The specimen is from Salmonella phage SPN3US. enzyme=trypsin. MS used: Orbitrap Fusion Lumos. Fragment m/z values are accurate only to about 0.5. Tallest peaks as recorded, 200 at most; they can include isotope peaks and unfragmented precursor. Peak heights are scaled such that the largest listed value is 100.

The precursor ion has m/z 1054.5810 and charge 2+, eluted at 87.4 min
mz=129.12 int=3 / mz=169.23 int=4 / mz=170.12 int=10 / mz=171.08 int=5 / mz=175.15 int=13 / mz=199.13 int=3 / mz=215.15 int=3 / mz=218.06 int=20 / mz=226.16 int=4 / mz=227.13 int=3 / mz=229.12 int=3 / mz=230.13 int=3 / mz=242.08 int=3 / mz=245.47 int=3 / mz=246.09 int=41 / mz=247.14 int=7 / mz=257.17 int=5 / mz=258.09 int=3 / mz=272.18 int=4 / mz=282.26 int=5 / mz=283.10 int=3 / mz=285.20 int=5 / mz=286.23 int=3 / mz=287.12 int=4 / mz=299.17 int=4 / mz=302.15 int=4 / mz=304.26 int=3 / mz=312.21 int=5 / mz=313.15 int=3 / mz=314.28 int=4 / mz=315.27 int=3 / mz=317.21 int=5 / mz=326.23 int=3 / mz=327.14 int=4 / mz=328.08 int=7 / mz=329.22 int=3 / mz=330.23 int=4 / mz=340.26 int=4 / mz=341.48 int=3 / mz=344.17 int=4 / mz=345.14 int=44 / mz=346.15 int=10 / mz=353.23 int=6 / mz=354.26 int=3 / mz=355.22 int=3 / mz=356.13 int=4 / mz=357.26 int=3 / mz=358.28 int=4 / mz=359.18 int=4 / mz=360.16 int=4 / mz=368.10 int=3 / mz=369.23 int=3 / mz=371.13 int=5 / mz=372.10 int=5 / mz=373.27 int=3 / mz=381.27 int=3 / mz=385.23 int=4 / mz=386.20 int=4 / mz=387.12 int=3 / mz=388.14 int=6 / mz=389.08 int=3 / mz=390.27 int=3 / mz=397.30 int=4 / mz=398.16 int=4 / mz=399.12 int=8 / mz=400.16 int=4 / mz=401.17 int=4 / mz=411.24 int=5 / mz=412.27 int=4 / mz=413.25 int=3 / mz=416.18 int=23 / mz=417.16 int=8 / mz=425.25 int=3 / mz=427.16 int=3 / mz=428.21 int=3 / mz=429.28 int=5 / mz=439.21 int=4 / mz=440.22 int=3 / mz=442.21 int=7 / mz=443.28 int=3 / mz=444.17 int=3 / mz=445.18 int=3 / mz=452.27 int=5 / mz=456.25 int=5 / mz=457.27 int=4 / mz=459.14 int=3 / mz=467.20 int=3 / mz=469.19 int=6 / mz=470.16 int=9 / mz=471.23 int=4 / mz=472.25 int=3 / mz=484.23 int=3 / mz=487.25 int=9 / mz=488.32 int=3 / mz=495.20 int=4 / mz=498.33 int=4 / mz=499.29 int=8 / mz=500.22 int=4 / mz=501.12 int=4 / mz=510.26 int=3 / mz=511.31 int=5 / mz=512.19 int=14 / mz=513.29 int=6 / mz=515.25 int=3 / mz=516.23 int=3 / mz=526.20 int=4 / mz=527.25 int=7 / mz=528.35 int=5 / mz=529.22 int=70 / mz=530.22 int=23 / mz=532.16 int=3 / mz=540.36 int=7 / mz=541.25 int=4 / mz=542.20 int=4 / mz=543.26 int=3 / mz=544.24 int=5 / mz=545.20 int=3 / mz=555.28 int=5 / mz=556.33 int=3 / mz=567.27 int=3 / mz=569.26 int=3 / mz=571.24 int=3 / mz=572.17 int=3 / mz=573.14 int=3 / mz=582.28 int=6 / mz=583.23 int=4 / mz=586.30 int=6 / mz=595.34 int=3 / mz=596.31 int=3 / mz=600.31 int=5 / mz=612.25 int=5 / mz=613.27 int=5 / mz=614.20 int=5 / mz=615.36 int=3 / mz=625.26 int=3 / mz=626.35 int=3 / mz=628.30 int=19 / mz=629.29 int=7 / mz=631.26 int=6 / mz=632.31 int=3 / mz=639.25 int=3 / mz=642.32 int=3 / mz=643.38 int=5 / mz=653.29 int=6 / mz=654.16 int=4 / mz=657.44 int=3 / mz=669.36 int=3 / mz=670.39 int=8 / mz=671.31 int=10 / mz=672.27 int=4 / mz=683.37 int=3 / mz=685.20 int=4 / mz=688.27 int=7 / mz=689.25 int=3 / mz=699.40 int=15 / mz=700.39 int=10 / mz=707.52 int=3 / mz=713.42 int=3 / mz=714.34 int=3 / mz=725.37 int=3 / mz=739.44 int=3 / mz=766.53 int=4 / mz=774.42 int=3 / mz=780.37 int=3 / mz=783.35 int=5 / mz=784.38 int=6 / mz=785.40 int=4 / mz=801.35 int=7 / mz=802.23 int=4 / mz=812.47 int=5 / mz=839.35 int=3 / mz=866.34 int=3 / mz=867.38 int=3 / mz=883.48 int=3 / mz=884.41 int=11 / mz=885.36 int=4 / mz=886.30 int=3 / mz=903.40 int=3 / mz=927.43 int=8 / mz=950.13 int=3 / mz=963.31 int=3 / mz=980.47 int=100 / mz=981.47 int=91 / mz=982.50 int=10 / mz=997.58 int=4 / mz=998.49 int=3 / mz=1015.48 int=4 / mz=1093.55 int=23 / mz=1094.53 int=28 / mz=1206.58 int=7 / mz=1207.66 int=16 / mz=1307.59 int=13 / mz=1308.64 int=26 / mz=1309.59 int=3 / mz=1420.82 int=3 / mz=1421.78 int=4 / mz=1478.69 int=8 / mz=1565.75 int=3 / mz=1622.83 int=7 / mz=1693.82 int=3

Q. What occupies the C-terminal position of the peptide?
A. Arginine, written R.

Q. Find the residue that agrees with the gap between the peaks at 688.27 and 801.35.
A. The interval measures 113.08 and matches leucine or isoleucine (L/I), residue mass 113.08.

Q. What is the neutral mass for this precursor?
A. 2107.147 Da, the result of (m/z minus 1.00728) times 2.

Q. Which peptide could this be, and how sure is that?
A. NMVAAGSGITLLPALAVPQER
Probability correct: 99%

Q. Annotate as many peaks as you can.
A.
- y1, 175.15
- a2, 218.06
- b2-NH3, 229.12
- b2, 246.09
- y2-NH3, 287.12
- a3, 317.21
- b3-H2O, 327.14
- b3-NH3, 328.08
- b3, 345.14
- a4, 388.14
- b4-H2O, 398.16
- b4-NH3, 399.12
- b4, 416.18
- b4 isotope, 417.16
- b5-H2O, 469.19
- b5-NH3, 470.16
- b5-NH3 isotope, 471.23
- b5, 487.25
- b5 isotope, 488.32
- y4-NH3, 512.19
- y4-NH3 isotope, 513.29
- a6, 516.23
- b6-H2O, 526.20
- b6-NH3, 527.25
- y4, 529.22
- y4 isotope, 530.22
- b6, 544.24
- b7-H2O, 613.27
- y5, 628.30
- y5 isotope, 629.29
- b7, 631.26
- b7 isotope, 632.31
- b8-NH3, 671.31
- b8-NH3 isotope, 672.27
- b8, 688.27
- b8 isotope, 689.25
- y6, 699.40
- b9-H2O, 783.35
- b9-NH3, 784.38
- b9-NH3 isotope, 785.40
- b9, 801.35
- b9 isotope, 802.23
- y7, 812.47
- y8, 883.48
- b10-H2O, 884.41
- y9, 980.47
- b11, 1015.48
- y10, 1093.55
- b13-H2O, 1207.66
- y12, 1307.59
- y13, 1420.82
- y13 isotope, 1421.78

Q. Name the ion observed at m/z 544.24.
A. At m/z 544.24 the ion is b6, which denotes the first 6 residues (NMVAAG), charge 1+.

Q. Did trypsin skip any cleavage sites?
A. Count: 0.